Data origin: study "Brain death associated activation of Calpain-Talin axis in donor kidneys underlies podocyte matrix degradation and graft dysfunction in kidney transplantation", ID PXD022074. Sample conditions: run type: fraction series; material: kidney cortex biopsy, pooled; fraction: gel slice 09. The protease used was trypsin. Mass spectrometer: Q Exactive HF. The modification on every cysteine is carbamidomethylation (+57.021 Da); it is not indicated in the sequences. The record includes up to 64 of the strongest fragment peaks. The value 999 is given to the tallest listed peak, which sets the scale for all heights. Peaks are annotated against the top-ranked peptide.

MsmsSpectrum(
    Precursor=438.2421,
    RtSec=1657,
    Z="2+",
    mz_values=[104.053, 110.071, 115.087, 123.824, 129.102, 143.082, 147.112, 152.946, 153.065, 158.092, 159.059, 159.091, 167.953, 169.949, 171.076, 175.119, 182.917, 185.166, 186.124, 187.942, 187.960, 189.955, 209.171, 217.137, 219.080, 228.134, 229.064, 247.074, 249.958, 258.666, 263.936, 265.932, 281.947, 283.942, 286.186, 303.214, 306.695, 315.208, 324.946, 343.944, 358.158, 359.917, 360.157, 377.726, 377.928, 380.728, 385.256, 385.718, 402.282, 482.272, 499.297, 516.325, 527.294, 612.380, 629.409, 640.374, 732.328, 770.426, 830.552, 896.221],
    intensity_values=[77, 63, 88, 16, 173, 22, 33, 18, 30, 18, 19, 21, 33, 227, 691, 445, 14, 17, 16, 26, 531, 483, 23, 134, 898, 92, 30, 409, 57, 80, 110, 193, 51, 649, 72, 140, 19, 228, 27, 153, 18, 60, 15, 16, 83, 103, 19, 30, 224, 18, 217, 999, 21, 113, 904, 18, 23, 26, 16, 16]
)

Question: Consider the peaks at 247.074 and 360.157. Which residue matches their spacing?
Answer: The step is 113.083; leucine or isoleucine (L/I) has residue mass 113.084 and matches it.

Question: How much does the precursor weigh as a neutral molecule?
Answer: That works out to 874.470 Da: (m/z − 1.00728) × 2.

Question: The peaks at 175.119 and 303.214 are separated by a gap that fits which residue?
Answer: Gap of 128.095 observed, consistent with residue mass 128.095 for lysine (K).

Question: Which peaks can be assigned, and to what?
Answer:
175.119 → y1
303.214 → y2
402.282 → y3
516.325 → y4
258.666 → y4++
629.409 → y5
315.208 → y5++
380.728 → y6++
247.074 → b2
360.157 → b3
158.092 → y1-NH3
286.186 → y2-NH3
385.256 → y3-NH3
499.297 → y4-NH3
612.380 → y5-NH3
306.695 → y5-NH3++
229.064 → b2-H2O
219.080 → a2
228.134 → internal IN
104.053 → imm M

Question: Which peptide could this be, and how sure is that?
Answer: DMINVKR 0.99

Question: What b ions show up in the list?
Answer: b2 and b3.